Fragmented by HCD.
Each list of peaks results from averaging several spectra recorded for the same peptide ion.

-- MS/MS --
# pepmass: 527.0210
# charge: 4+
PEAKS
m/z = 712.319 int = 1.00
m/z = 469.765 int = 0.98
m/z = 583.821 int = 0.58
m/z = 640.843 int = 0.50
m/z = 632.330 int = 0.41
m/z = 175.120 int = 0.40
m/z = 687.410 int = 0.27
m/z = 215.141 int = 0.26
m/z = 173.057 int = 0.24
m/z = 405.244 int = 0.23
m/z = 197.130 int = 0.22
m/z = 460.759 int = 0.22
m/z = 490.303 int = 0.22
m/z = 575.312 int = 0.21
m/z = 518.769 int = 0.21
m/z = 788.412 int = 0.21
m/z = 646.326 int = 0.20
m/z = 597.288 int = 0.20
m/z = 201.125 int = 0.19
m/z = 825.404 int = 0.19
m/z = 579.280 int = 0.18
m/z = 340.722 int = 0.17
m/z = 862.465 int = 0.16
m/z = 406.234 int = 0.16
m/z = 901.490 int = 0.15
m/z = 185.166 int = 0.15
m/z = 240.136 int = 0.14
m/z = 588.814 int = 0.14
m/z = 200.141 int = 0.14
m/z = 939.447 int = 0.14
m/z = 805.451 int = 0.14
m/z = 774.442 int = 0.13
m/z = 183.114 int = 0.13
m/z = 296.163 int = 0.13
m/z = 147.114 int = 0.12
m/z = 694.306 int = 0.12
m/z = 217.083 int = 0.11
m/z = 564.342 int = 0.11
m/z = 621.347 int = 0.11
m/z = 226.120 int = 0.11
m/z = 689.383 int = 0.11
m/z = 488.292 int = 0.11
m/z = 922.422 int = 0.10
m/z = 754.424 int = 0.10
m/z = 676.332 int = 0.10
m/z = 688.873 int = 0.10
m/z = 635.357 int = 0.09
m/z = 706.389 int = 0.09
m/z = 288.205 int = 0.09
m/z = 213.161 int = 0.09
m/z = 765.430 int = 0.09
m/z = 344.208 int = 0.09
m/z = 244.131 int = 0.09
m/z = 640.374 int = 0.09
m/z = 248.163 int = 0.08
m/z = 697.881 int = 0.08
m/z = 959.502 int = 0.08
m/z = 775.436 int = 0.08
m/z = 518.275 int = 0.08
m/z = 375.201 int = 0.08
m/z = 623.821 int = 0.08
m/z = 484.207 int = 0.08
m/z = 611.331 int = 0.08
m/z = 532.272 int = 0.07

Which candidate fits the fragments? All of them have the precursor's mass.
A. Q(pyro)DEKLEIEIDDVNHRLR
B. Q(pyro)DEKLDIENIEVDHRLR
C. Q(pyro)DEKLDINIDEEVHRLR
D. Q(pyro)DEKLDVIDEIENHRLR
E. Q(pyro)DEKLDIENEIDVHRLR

Chosen: C (Q(pyro)DEKLDINIDEEVHRLR). b and y ions matched in the spectrum: 4 for A, 7 for B, 12 for C, 5 for D and 8 for E.

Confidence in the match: very strong
Peak assignments:
175.120 → y1
288.205 → y2
340.722 → y5^2+
405.244 → y6^2+
469.765 → y7^2+
583.821 → y9^2+
640.843 → y10^2+
484.207 → b4
597.288 → b5
712.319 → b6
825.404 → b7
939.447 → b8
564.342 → y4-17
460.759 → y7-18^2+
518.275 → y8-18^2+
518.769 → y8-17^2+
575.312 → y9-17^2+
632.330 → y10-17^2+
688.873 → y11-17^2+
579.280 → b5-18
694.306 → b6-18
922.422 → b8-17
689.383 → y11-17^2+ M+1